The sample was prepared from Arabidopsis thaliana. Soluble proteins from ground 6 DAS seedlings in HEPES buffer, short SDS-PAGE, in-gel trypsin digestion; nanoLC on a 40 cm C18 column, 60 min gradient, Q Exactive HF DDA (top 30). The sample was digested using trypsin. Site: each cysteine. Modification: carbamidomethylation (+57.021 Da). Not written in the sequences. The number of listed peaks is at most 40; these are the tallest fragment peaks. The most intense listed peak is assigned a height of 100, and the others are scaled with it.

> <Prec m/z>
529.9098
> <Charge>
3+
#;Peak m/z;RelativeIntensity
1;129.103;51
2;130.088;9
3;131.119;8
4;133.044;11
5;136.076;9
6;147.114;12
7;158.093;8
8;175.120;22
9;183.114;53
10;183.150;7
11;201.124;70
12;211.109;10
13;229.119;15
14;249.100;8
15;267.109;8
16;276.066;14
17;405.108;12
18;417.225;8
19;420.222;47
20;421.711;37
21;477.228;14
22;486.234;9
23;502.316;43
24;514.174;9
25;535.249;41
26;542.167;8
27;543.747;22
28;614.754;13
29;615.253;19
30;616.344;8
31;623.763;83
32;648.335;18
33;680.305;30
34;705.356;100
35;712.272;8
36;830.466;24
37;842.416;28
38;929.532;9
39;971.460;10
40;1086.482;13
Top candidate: EVICDEHGIDSTGR - 99%
Molecular formula: C63H102N20O26S
Monoisotopic mass: 1586.6995 Da
Intensity explained: 72%
Precursor neutral mass: 1586.708 Da
Peptide ends: one end was not made by the enzyme
Residues whose order the peaks leave open: E1-V2, S11-G13
Explained peaks:
mz,ion
133.044,immonium C(cam)
158.093,y1-NH3
175.120,y1
201.124,a2
211.109,b2-H2O
229.119,b2
249.100,internal EH-H2O
267.109,internal EH
276.066,internal CD
405.108,internal CDE
420.222,y4
421.711,y8++
477.228,y9-H2O++
486.234,y9++
535.249,y5
542.167,internal CDEH
543.747,y10++
614.754,y11-H2O++
615.253,y11-NH3++
623.763,y11++
648.335,y6
680.305,y12++
705.356,y7
842.416,y8
971.460,y9
1086.482,y10